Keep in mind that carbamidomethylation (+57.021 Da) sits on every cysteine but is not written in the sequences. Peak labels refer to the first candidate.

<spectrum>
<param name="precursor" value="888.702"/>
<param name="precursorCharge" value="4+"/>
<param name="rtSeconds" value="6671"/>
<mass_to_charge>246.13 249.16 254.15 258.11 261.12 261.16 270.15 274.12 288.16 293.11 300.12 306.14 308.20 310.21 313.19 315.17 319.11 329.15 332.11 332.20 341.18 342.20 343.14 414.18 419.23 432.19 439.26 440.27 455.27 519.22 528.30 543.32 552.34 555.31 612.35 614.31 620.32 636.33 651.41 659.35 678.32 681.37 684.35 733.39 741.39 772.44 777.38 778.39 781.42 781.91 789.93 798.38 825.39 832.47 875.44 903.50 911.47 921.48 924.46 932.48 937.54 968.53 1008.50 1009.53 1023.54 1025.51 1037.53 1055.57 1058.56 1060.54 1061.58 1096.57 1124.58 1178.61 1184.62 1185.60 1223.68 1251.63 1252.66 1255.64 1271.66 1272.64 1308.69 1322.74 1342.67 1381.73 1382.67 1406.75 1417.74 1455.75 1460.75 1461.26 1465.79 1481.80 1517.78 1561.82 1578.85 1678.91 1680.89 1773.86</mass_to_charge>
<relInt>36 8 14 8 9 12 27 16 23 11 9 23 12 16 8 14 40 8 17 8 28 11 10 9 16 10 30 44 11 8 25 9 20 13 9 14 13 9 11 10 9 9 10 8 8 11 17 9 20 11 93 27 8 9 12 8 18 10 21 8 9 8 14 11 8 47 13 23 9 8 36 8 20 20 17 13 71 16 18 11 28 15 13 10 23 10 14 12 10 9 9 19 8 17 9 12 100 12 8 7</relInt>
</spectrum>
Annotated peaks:
internal CL-CO: 246.13
internal EQ: 258.11
internal FL: 261.16
b3-H2O: 270.15
internal CL: 274.12
b3: 288.16
internal YE: 293.11
internal SAF: 306.14
internal PPI: 308.20
internal SAC: 319.11
internal AFL: 332.20
b4-H2O: 341.18
internal LSAF: 419.23
internal SACL: 432.19
y3: 440.27
internal PPIF: 455.27
b5: 519.22
y4: 555.31
b6-H2O: 614.31
y10(2+): 636.33
y5: 684.35
y12(2+): 741.39
y13-NH3(2+): 781.42
y13(2+): 789.93
y6: 798.38
y15(2+): 903.50
y7: 911.47
y22(3+): 921.48
y8-NH3: 1008.50
y17-NH3(2+): 1023.54
y8: 1025.51
y18(2+): 1096.57
y9: 1124.58
y20(2+): 1251.63
b22-NH3(2+): 1255.64
y10: 1271.66
b12-H2O: 1342.67
y22(2+): 1381.73
y24(2+): 1460.75
y24(2+) 13C: 1461.26
y12: 1481.80
y13-NH3: 1561.82
y13: 1578.85
Call: TVSACLSAFLFYEQEKVPPIFVNLNEDHKR, 0.99
PTMs: only the fixed ones
Chemical formula: C162H247N41O47S
Calculated mass: 3550.7919 Da
Intensity explained: 54%
Bonds covered: 17 of 29
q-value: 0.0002
Measured neutral mass: 3550.779 Da
Order not shown by the fragments: T1-S3, A4-C5, S7-A8, F9-L10, F11-Y12, E13-E15, K16-V17, P19-I20, H28-R30

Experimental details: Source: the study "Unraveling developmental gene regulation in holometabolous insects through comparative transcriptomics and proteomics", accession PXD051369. The specimen is from Bombyx mori. The sample: material: whole animal; time: egg, freshly laid (white); stage: egg. Digestion enzyme: trypsin. Measured on Orbitrap Exploris 480 (HCD).